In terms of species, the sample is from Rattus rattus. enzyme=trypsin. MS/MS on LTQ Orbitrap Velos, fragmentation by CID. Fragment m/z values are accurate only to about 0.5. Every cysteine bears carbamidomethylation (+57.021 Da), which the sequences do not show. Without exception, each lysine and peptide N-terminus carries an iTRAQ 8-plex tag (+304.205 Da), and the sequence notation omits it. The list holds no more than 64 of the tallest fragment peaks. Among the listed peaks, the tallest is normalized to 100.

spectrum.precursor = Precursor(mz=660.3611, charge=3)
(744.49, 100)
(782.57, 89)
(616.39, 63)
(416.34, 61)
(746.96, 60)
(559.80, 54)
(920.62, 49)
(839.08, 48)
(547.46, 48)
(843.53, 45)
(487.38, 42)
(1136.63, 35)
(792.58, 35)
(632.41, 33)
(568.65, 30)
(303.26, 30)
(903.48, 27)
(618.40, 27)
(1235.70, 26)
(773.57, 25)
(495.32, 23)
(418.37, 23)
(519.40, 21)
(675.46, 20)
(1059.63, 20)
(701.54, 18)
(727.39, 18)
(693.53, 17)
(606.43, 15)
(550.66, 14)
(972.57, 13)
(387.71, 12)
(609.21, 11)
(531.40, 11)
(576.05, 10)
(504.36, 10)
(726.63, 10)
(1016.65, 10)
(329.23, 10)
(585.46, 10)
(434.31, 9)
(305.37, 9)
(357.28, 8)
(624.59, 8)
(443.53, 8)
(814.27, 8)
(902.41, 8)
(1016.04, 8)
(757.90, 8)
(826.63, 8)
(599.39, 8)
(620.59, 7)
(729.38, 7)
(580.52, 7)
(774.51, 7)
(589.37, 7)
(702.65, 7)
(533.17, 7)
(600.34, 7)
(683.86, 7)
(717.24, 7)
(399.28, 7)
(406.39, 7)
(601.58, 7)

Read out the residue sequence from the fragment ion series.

A precursor at m/z 660.3611 with charge 3+ means a neutral mass of 1978.061 Da.

The y ladder begins at 19.018 (water plus a proton) and is read from the C-terminus:
y2 303.26: +284.24 = a gap consistent with F + H, or H + M(+15.99), or Q + R
y3 416.34: +113.08 = L/I
y4 487.38: +71.04 = A
y5 616.39: +129.01 = E
y6 744.49: +128.10 = Q
y7 843.53: +99.04 = V
y8 972.57: +129.04 = E
y9 1059.63: +87.06 = S
From the last y ion up to MH+: 919.44 = a gap that this step does not resolve

The b series is read from the N-terminus and starts from a proton (1.007):
b1 406.39: +405.38 = T with the terminal +304.21
b2 519.40: +113.01 = L/I
b3 606.43: +87.03 = S
b4 693.53: +87.10 = S
b5 792.58: +99.05 = V
b6 920.62: +128.04 = Q
b8 1136.63: +216.01 = a gap consistent with D + T, or E + S
b9 1235.70: +99.07 = V

Putting the steps together: TLSSVQSEVQEAL{284.24}. This is not a full sequence. Each L may be isoleucine.

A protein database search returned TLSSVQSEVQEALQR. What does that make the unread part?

284.24 = QR (calculated 284.160)
The whole peptide comes to 1978.064 Da, against 1978.061 measured.

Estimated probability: 0.99
Annotated peaks: 303.26 y2, 399.28 y3-NH3, 406.39 b1, 416.34 y3, 487.38 y4, 495.32 b7-H2O(2+), 504.36 b7(2+), 519.40 b2, 568.65 b8(2+), 585.46 y10-H2O(2+), 599.39 y5-NH3, 606.43 b3, 616.39 y5, 618.40 b9(2+), 675.46 b4-H2O, 693.53 b4, 727.39 y6-NH3, 744.49 y6, 746.96 b11(2+), 773.57 b12-H2O(2+), 782.57 b12(2+), 792.58 b5, 839.08 b13(2+), 843.53 y7, 920.62 b6, 972.57 y8, 1059.63 y9, 1136.63 b8, 1235.70 b9